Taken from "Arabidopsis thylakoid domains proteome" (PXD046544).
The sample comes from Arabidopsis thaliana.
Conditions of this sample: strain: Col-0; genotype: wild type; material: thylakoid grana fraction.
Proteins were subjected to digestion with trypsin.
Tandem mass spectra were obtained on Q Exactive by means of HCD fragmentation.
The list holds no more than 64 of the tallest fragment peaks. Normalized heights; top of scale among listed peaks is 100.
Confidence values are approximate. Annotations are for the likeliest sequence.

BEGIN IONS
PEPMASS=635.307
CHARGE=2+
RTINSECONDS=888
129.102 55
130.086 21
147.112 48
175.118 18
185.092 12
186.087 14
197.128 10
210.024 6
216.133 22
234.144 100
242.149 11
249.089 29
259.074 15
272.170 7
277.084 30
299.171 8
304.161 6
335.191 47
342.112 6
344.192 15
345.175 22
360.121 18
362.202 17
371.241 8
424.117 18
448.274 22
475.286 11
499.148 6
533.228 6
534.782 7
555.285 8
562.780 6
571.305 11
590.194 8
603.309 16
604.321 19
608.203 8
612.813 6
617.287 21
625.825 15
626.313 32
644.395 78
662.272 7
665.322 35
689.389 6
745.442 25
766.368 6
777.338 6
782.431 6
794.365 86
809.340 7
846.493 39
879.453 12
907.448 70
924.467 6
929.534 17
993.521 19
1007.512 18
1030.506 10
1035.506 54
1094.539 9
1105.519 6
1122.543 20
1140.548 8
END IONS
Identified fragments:
mz,ion
147.112,y1 +K
234.144,y2 +S
335.191,y3 +T
448.274,y4 +I
644.395,y6 +PV
745.442,y7 +T
846.493,y8 +T
993.521,y9 +M[+15.9949]
277.084,b2 +M[+15.9949]E
424.117,b3 +M[+15.9949]
129.102,y1-H2O
130.086,y1-NH3
216.133,y2-H2O
259.074,b2-H2O
360.121,b3-CH4SO
608.203,b5-H2O
249.089,a2
603.309,prec-CH4SO++
197.128,internal PV
Proposed sequence: M[+15.9949]EM[+15.9949]TTPVITSK
Probability correct: 0.99
PTMs: oxidation on M1 and oxidation on M3 | Bond coverage: 8 of 10